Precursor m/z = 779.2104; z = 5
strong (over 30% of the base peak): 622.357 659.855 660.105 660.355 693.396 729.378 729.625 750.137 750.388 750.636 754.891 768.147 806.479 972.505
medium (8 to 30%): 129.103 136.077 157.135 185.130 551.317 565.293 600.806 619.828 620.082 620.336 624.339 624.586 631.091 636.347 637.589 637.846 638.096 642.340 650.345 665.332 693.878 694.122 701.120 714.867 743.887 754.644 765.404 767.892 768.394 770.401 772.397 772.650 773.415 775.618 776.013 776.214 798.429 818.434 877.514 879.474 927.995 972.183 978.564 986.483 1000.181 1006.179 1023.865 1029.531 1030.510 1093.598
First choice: ALAEGKVSDDLRLELAREAFAHTAAYDTAIAAYLQK
Estimated probability: 0.90
Formula: C173H275N47O55 | Calculated mass: 3891.0167 Da | Precursor error: -0.3 ppm | Explained intensity: 32% | Bond coverage: 11 of 35 | Source protein: Bifunctional purine biosynthesis protein PurH (purH, A0A1M6IV41) | Position in protein: 153-188 | Residues the ladder does not order: A1-L2, A3-D10, L11-H22, T23-A25, Y33-K36
Labelled peaks:
129.103: y1-H2O
136.077: Y immonium
157.135: a2
185.130: b2
551.317: y4
619.828: b12-NH3^2+
622.357: y5
693.396: y6
750.388: y14^2+
775.618: parent-H2O^5+
798.429: b22^3+
806.479: y7
877.514: y8
879.474: b25^3+
978.564: y9
986.483: b10
1029.531: b29^3+
1093.598: y10

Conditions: The sample derives from Desulfofundulus sp. TPOSR. Recorded for this sample: strain: TPOSR (DSM 110707); genome: GCF_011393055.1; material: cells; treatment: lactate (20 mM) as electron donor; time: mid-exponential phase. Digestion: trypsin. Spectra from Orbitrap Exploris 480, fragmentation method HCD.